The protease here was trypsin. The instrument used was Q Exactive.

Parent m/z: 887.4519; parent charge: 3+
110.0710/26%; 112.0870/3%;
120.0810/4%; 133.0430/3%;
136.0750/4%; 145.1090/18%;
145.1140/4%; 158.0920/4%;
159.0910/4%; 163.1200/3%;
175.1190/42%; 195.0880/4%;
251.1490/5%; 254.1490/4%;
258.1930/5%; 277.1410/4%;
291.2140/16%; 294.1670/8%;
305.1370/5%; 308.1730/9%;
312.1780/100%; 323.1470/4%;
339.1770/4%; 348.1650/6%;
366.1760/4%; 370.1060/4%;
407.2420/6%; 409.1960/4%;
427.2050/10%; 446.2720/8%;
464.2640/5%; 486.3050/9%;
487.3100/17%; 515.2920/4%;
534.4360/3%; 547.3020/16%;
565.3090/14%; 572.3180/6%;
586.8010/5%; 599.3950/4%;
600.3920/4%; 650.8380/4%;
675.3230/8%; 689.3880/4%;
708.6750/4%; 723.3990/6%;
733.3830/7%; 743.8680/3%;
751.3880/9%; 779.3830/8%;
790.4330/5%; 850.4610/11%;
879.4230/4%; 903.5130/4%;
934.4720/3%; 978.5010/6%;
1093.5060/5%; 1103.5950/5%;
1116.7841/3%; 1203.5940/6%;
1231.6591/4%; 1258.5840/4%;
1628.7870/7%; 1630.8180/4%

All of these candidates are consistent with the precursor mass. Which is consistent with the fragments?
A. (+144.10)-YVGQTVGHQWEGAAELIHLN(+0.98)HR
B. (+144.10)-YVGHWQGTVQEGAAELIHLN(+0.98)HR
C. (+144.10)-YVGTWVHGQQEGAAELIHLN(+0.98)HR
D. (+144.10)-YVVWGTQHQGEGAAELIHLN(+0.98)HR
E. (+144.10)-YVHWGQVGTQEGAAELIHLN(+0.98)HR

Choice C, (+144.10)-YVGTWVHGQQEGAAELIHLN(+0.98)HR. The b and y ions that match come to 16 for A, 17 for B, 20 for C, 17 for D and 16 for E.

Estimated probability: 0.99
Assignments:
312.1780  y2
175.1190  y1
110.0710  H immonium
145.1090  tag ion
547.3020  b4-H2O
565.3090  b4
850.4610  b6
427.2050  y3
308.1730  b1
751.3880  b5
779.3830  b13++
294.1670  y2-H2O
1628.7870  b14
733.3830  b5-H2O
723.3990  a5
407.2420  b2
586.8010  b9++
464.2640  b3
790.4330  y6
1103.5950  y9
251.1490  int(IH)
159.0910  W immonium
650.8380  b10++
158.0920  y1-NH3
366.1760  int(HLN(+0.98))
879.4230  b15++
195.0880  int(HG)
903.5130  y7
323.1470  int(HGQ)
409.1960  y3-H2O
136.0750  Y immonium
339.1770  y5++
1231.6591  y11
743.8680  b12++
112.0870  R-NH3 immonium